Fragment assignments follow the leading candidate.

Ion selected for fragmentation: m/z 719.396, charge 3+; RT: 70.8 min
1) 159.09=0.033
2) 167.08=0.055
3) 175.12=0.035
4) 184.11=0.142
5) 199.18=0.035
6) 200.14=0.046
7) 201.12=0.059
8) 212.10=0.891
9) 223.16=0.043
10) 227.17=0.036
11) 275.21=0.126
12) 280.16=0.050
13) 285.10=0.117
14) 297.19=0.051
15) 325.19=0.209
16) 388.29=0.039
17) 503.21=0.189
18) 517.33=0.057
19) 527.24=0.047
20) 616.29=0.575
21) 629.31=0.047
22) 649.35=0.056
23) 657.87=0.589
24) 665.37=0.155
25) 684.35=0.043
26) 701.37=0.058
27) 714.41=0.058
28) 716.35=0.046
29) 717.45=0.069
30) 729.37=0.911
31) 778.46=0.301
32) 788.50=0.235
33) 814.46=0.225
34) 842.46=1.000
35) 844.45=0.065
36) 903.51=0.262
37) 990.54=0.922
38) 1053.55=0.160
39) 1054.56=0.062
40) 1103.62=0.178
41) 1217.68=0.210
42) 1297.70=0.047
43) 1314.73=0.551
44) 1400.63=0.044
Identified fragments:
184.11 → int(PN-CO)
199.18 → int(LL-CO)
201.12 → int(IS)
212.10 → int(PN)
227.17 → int(LL)
275.21 → y2
285.10 → b2
325.19 → int(LPN)
388.29 → y3
503.21 → b4
517.33 → y4
527.24 → int(PNISD)
616.29 → b5
649.35 → y12-NH3 2+
657.87 → y12 2+
665.37 → b6-CH4SO
714.41 → y13 2+
717.45 → y6
729.37 → b6
778.46 → b7-CH4SO
788.50 → y7
814.46 → a7
842.46 → b7
903.51 → y8
990.54 → y9
1053.55 → b9
1103.62 → y10
1217.68 → y11
1297.70 → y12-NH3
1314.73 → y12
Best hit: HM[Oxidation]FALLLPNISDASIELKK, confident, 99%
Modified residues: oxidation on M2
Theoretical neutral mass: 2155.1711 Da
Share of listed intensity explained: 93%
Backbone bonds with an ion: 14 of 18
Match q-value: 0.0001
Protein match: Interferon gamma inducible protein 47 (Ifi47, Q99M59)
Taxon: Mus musculus
Residues whose order the peaks leave open: H1-M2, F3-A4, S14-I15

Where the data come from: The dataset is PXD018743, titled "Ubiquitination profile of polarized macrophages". Sample from Mus musculus. Conditions of this sample: material: macrophages; treatment: lipopolysaccharide; extract: K-ε-GG ubiquitin remnant peptide enrichment. Peptides were produced with trypsin as the protease. The instrument was Q Exactive, and the fragmentation method was HCD.